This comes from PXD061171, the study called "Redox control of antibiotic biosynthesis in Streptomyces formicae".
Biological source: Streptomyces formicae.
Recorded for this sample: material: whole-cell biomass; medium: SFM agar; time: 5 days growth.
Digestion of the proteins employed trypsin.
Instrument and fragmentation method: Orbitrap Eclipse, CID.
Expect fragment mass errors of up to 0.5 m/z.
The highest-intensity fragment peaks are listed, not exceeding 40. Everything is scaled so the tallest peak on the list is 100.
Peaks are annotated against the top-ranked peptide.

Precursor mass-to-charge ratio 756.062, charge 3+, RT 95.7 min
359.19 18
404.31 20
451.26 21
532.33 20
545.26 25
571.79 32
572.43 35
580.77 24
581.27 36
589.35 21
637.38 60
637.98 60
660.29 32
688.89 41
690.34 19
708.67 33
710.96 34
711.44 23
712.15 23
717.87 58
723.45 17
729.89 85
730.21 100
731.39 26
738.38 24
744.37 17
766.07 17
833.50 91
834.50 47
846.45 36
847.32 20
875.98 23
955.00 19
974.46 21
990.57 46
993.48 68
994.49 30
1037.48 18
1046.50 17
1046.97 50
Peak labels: 359.19 (y3), 545.26 (y5), 660.29 (y6), 731.39 (y7), 846.45 (y8), 993.48 (y9), 404.31 (b1), 532.33 (b3), 589.35 (b4), 833.50 (b6), 581.27 (b9++), 637.38 (b10++), 710.96 (b11++), 1046.97 (b18++), 571.79 (b9-H2O++), 834.50 (b6 isotope), 847.32 (y8 isotope), 994.49 (y9 isotope)
Proposed peptides:
1) [TMTpro]-VGAGPFPTELFDADGEALR	0.99
Modifications: a TMTpro tag on the N-terminus; Molecular formula: C96[13C]7H157N23[15N]2O32; Monoisotopic mass: 2265.1602 Da; Bond coverage: 12 of 18; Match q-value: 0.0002; Protein: Adenylosuccinate synthetase (purA, A0A291QCP7); Residues: 272-290; Precursor neutral mass: 2265.164 Da; Residues the ladder does not order: G2-A3, P5-F6, P7-E9, G15-E16, A17-L18